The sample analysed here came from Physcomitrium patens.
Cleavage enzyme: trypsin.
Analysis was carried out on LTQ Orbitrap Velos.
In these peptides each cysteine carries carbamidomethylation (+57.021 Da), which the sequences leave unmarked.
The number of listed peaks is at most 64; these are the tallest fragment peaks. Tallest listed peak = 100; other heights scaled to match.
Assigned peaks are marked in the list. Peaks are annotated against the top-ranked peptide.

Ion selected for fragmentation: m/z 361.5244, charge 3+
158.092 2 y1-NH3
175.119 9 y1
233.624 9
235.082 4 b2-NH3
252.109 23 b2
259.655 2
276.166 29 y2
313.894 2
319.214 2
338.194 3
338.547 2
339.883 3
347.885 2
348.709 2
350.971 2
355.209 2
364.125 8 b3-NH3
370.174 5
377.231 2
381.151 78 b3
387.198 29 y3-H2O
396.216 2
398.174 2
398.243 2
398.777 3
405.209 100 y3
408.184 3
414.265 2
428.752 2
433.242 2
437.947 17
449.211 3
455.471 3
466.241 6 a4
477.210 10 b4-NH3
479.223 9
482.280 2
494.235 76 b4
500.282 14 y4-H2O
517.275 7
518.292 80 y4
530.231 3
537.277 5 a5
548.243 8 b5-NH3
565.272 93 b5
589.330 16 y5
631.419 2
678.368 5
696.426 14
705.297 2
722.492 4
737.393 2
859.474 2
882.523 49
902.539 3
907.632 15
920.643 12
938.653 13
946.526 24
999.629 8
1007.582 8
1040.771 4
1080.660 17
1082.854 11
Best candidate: NHEIALETR
Chance of being right: 0.99
Mods: none; Elemental formula: C45H75N15O16; Monoisotopic mass: 1081.5516 Da; Backbone bonds with an ion: 7 of 8; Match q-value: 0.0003; Organism: Physcomitrium patens